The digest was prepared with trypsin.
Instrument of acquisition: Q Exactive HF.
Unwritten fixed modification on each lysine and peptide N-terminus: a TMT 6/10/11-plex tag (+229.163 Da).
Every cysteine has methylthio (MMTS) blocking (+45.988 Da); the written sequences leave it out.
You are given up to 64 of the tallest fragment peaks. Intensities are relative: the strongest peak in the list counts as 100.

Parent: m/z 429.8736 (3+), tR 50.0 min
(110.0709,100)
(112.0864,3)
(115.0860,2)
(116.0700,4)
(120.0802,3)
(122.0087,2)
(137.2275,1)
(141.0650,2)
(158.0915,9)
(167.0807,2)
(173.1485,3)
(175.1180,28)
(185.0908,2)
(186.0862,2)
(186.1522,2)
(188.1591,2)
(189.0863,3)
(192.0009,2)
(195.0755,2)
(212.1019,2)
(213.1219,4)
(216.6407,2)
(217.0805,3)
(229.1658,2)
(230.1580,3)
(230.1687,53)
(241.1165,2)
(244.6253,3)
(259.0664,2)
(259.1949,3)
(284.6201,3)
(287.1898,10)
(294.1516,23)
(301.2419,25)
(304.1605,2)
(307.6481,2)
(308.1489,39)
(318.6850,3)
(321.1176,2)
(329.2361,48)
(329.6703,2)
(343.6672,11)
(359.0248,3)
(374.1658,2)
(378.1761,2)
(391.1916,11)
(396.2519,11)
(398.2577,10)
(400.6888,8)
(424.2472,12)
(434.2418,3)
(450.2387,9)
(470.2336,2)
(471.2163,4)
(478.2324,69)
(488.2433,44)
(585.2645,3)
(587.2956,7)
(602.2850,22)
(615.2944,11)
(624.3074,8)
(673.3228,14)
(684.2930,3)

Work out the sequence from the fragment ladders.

Precursor neutral mass is 1286.599 Da (m/z 429.8736, charge state 3+).

y series, C-terminal end first, starting from the mass of water plus a proton (19.018):
y1 175.1180: +156.1002 = R
y2 304.1605: +129.0425 = E
y3 391.1916: +87.0311 = S
y4 488.2433: +97.0517 = P
y5 602.2850: +114.0417 = N
y6 673.3228: +71.0378 = A
What remains between the final y ion and the whole peptide (MH+)? 614.28 = unidentified residues

b ladder (N-terminus first), start = proton (1.007):
b1 329.2361: +328.2288 = V with the terminal +229.16
b2 478.2324: +148.9963 = C(+45.99)
b3 615.2944: +137.0620 = H

The matched peptide is VCHANPSER, calculated mass 1286.606 Da.

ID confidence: very high
Fragment annotation: {"H immonium": 110.07, "R-NH3 immonium": 112.09, "y1-NH3+": 158.09, "int PS-H2O": 167.08, "y1+": 175.12, "int PS": 185.09, "int AN": 186.09, "int SE-CO": 189.09, "int NP": 212.10, "int SE": 217.08, "tag ion": 230.17, "y4++": 244.63, "a1+": 301.24, "y2+": 304.16, "b3++": 308.15, "b1+": 329.24, "b4++": 343.67, "y3-NH3+": 374.17, "y3+": 391.19, "b5++": 400.69, "a2+": 450.24, "y4-H2O+": 470.23, "y4-NH3+": 471.22, "b2+": 478.23, "y4+": 488.24, "y5-NH3+": 585.26, "a3+": 587.30, "y5+": 602.29, "b3+": 615.29, "y6+": 673.32}